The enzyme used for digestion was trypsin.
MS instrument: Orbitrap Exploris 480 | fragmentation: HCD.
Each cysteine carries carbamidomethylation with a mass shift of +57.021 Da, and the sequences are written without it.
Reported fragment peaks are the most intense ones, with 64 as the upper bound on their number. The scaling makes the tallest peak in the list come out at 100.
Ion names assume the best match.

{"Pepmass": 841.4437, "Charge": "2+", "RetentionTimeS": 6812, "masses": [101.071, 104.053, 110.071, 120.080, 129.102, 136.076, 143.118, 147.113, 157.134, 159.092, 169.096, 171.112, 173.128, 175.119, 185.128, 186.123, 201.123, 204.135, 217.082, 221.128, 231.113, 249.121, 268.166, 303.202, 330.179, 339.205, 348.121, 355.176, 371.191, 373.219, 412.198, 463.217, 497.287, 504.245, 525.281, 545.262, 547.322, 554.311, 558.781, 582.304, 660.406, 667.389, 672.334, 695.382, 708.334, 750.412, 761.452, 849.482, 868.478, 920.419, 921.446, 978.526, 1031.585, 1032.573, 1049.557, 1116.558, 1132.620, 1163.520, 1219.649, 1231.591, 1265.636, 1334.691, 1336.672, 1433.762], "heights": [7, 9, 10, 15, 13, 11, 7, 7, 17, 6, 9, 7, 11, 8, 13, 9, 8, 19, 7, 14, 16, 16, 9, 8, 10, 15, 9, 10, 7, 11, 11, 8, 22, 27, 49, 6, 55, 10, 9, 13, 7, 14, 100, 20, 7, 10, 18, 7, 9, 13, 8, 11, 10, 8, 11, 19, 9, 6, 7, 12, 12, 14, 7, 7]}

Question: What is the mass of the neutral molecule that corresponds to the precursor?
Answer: Subtract 1.00728 from the m/z and multiply the result by 2: 1680.873 Da.

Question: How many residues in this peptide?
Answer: It has 16 residues.

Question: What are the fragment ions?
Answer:
m/z 147.11: y1+
m/z 204.14: y2+
m/z 303.20: y3+
m/z 547.32: y5+
m/z 660.41: y6+
m/z 761.45: y7+
m/z 1031.59: y10+
m/z 1132.62: y11+
m/z 1334.69: y13+
m/z 1433.76: y14+
m/z 249.12: b2+
m/z 463.22: b4+
m/z 129.10: y1-H2O+
m/z 186.12: y2-H2O+
m/z 231.11: b2-H2O+
m/z 330.18: b3-H2O+
m/z 221.13: a2+
m/z 120.08: imm F

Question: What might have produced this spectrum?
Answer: FTVDSTGNVTLPFVGK (99%)

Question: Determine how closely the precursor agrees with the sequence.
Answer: The error is +0.3 ppm, given a calculated m/z of 841.4434.